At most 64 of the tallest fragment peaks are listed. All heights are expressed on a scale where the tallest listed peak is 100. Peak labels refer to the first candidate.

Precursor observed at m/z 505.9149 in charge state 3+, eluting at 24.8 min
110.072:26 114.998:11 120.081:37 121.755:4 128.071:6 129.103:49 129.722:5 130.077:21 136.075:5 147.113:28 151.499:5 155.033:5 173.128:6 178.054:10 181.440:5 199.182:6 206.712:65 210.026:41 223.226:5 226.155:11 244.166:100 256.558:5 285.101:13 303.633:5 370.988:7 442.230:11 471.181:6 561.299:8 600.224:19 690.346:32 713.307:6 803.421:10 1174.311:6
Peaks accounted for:
| m/z | ion |
|---|---|
| 110.072 | H immonium |
| 129.103 | y1-H2O |
| 147.113 | y1 |
| 285.101 | b2 |
| 471.181 | b3 |
| 561.299 | y4 |
| 600.224 | b4 |
| 690.346 | y5 |
| 713.307 | b5 |
| 803.421 | y6 |
First choice: HM(ox)WEIIEEREK (confidence 0.99)
PTMs: oxidation on M2; Calculated mass: 1514.7188 Da; Precursor error: +2.7 ppm; Explained intensity: 34%; Bonds covered: 7 of 10; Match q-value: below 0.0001; Observed mass: 1514.723 Da

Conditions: Species sampled: Pyrococcus furiosus. The sample: material: His-tag affinity eluate from cell lysate; genotype: His-tagged rpoD (RNA polymerase subunit D); treatment: pulldown bait: His-tagged RNA polymerase; time: 12 hours growth; medium: half-strength SME with yeast extract, peptone, pyruvate; setting: 95 °C, anaerobic. Digested with trypsin. Acquisition instrument: Q Exactive HF.